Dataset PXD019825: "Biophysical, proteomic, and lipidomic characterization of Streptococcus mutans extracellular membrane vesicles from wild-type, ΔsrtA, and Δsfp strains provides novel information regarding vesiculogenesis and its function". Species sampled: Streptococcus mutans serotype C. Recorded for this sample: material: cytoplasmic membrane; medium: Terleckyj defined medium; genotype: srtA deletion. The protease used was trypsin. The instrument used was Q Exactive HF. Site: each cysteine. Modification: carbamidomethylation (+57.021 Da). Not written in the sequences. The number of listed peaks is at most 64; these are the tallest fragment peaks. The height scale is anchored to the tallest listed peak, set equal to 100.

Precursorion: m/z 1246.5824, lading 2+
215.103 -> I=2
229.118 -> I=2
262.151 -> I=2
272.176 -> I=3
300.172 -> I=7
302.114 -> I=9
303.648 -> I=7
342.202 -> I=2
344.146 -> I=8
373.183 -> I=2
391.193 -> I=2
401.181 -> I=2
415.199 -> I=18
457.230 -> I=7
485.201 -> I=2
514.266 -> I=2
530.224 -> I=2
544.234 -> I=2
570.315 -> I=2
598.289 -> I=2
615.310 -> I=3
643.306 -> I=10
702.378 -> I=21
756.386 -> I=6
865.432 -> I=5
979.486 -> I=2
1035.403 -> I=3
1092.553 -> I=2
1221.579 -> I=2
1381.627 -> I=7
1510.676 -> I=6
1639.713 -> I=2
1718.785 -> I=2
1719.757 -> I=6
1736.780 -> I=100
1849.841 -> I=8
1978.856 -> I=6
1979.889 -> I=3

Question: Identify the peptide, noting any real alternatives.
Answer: LWDVEIPEECELNYPTLESR (0.99)

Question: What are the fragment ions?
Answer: 215.103 = internal-DV | 229.118 = internal-VE | 262.151 = y2 | 272.176 = a2 | 300.172 = b2 | 302.114 = internal-WD | 342.202 = internal-VEI | 344.146 = internal-DVE | 373.183 = y3-H2O | 391.193 = y3 | 401.181 = internal-WDV | 415.199 = b3 | 457.230 = internal-DVEI | 514.266 = b4 | 530.224 = internal-WDVE | 615.310 = a5 | 643.306 = b5 | 702.378 = y6 | 756.386 = b6 | 865.432 = y7 | 979.486 = y8 | 1092.553 = y9 | 1381.627 = y11 | 1510.676 = y12 | 1639.713 = y13 | 1718.785 = y14-H2O | 1719.757 = y14-NH3 | 1736.780 = y14 | 1849.841 = y15

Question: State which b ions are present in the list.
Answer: b2, b3, b4, b5 and b6.